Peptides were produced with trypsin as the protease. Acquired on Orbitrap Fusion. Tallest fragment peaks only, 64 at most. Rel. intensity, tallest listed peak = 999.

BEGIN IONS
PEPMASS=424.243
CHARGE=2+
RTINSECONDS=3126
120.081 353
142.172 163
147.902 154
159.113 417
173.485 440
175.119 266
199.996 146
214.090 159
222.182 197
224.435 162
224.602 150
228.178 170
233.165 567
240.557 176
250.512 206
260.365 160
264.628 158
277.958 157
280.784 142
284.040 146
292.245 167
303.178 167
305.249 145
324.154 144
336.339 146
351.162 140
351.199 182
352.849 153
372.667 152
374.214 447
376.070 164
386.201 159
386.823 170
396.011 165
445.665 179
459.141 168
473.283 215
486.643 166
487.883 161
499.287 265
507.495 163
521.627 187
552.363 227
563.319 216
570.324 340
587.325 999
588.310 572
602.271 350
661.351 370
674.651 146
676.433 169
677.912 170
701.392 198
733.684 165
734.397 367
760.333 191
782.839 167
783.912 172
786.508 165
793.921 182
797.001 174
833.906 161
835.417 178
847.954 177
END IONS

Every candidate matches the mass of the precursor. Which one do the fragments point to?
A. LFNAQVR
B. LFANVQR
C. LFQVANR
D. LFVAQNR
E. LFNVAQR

E, LFNVAQR. The counts of b and y ions that match are 4 for A, 4 for B, 3 for C, 3 for D and 6 for E.

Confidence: secure
Fragment ions: {"587.325": "y5", "233.165": "a2", "374.214": "y3", "734.397": "y6", "120.081": "immonium F", "175.119": "y1", "473.283": "y4", "303.178": "y2"}